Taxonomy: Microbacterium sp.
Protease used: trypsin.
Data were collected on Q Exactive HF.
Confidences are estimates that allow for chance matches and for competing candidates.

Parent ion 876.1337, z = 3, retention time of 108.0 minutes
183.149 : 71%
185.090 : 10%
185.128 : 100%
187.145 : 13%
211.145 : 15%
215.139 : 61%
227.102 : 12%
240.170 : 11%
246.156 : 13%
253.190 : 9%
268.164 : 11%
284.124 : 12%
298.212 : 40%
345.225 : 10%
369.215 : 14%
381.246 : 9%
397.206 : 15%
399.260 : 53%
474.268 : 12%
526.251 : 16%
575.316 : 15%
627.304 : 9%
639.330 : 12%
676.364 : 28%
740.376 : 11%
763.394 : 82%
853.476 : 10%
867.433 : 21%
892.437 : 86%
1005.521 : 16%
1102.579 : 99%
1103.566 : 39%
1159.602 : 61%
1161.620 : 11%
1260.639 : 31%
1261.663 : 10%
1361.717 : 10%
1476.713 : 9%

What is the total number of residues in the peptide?
25 amino acid residues.

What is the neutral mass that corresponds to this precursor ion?
2625.379 Da. Working: subtract the proton mass 1.00728 from the m/z, then multiply by 3.

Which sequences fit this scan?
ALLTPEGLELLDTTGPIESTTEVAR
Conf.: firm
Not ruled out: -

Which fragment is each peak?
185.13: b2
1102.58: y10
892.44: y8
763.39: y7
183.15: int(PI-CO)
215.14: int(LT)
1159.60: y11
399.26: b4
298.21: b3
1260.64: y12
676.36: y6
1005.52: y9
526.25: int(PEGLE)
397.21: int(PEGL)
575.32: y5
211.15: int(PI)
369.22: int(TGPI)
246.16: y2
187.15: int(LT-CO)
474.27: y4
284.12: int(PEG)
227.10: int(PE)
268.16: int(GPI)
345.23: y3
1476.71: y14
381.25: b4-H2O

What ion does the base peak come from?
m/z 185.128 is labelled b2, which refers to the first 2 residues (AL), charge 1+.

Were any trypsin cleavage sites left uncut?
Zero.

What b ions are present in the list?
b2, b3 and b4.